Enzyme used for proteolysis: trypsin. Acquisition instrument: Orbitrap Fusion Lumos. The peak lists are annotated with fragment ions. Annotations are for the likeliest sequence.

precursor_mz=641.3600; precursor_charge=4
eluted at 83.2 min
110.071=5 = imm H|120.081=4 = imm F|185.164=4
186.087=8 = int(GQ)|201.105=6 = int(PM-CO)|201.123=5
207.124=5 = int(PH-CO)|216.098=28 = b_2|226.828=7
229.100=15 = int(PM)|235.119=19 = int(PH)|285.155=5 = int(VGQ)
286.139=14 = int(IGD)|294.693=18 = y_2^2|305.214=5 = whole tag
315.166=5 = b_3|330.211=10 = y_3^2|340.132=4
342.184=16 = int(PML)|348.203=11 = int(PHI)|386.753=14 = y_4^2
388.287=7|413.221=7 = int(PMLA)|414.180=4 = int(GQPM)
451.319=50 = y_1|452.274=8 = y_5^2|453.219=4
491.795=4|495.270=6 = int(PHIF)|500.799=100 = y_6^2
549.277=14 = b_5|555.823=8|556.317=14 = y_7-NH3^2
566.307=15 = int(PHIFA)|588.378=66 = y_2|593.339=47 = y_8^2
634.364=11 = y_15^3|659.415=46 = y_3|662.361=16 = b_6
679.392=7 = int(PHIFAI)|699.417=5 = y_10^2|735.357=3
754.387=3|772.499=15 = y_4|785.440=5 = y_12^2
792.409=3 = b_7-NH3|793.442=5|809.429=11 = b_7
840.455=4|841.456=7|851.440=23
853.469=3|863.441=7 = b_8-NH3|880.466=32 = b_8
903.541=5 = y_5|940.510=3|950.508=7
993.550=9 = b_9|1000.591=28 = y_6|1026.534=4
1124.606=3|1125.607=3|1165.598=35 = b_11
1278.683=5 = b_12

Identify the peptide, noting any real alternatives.
TNVPHIFAIGDIVGQPMLAHK(+304.21) - 99%

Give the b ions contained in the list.
b2, b3, b5, b6, b7, b8, b9, b11 and b12.

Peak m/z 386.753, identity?
m/z 386.753 is assigned as y_4^2, that is, the last 4 residues (LAHK), charge 2+.

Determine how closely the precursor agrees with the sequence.
Expected m/z 641.3601; deviation -0.2 ppm.

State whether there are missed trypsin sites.
Missed sites: 0.